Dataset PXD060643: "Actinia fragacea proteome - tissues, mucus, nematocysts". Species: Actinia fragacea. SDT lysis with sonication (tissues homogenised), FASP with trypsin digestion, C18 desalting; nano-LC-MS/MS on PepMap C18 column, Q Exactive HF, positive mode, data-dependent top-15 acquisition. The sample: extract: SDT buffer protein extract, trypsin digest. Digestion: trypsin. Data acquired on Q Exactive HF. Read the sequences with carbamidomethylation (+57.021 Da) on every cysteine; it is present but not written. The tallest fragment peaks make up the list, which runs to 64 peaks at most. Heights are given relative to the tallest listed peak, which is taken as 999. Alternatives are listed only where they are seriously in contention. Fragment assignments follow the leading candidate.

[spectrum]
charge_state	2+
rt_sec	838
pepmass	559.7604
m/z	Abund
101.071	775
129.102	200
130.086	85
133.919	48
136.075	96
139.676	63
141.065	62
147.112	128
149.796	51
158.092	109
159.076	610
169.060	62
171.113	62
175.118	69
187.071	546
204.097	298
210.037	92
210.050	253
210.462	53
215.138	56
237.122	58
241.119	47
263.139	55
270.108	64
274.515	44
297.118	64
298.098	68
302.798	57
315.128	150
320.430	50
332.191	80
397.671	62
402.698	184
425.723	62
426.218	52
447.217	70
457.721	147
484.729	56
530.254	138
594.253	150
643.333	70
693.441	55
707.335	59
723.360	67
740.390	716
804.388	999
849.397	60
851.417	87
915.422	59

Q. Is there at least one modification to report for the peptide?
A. Yes, report oxidation on M6.

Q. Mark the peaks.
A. {"804.388": "y7", "101.071": "Q immonium", "740.390": "y7-CH4SO", "159.076": "a2", "187.071": "b2", "129.102": "y1-H2O", "402.698": "y7^2", "315.128": "b3", "594.253": "y5", "457.721": "y8-H2O^2", "530.254": "y5-CH4SO", "147.112": "y1", "130.086": "y1-NH3", "332.191": "y3", "447.217": "y4", "297.118": "b3-H2O", "169.060": "b2-H2O", "707.335": "y6", "915.422": "y8-NH3"}

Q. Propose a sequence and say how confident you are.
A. DAQPLM(ox)DNAK
ID confidence: near certain, 99%

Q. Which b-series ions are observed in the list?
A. b2 and b3.